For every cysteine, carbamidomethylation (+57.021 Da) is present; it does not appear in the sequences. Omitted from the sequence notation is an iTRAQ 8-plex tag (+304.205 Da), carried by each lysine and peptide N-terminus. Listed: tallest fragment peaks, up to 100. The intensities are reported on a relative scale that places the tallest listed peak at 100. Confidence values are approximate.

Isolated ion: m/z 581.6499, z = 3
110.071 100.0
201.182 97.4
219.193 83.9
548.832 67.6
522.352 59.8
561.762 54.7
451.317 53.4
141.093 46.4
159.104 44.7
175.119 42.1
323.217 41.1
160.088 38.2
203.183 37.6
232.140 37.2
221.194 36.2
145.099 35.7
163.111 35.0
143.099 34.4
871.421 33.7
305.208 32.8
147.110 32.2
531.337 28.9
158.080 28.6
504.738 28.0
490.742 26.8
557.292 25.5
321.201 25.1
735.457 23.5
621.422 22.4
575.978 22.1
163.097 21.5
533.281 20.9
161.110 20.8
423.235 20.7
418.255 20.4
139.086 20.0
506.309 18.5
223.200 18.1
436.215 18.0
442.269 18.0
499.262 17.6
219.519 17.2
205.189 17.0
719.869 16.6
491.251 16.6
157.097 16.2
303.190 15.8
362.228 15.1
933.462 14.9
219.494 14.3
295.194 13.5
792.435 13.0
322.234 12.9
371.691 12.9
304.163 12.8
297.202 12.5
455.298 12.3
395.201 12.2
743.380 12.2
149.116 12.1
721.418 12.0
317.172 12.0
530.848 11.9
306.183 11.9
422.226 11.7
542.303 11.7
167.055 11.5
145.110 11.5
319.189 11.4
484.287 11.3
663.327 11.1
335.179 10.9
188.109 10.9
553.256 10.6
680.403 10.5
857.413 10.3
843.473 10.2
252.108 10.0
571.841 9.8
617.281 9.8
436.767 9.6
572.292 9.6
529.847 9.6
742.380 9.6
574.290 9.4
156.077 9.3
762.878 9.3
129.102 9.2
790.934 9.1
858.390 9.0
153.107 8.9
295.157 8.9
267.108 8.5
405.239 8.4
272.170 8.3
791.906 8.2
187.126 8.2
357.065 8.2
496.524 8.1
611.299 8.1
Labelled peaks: {"110.071": "H immonium", "371.691": "b4(2+)", "436.215": "b5(2+)", "436.767": "y5(2+)", "442.269": "b1", "451.317": "y1", "504.738": "b6(2+)", "522.352": "y2", "553.256": "b7-NH3(2+)", "557.292": "b2", "561.762": "b7(2+)", "575.978": "parent-NH3(3+)", "611.299": "b8(2+)", "621.422": "y3", "735.457": "y4", "742.380": "b4", "871.421": "b5"}
Leading candidate: HDANEHNVAK 0.99
Modified residues: only the fixed ones; Monoisotopic mass: 1741.9321 Da; Precursor mass error: -2.4 ppm; Share of listed intensity explained: 24%; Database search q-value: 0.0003; Source protein: NACHT domain-containing protein (C7M84_017119, A0A3R7LUR8); Precursor neutral mass: 1741.928 Da

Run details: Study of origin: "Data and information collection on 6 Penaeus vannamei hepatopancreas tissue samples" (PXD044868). The sample was taken from Penaeus vannamei. The proteins were cleaved with trypsin. Recorded on Q Exactive HF.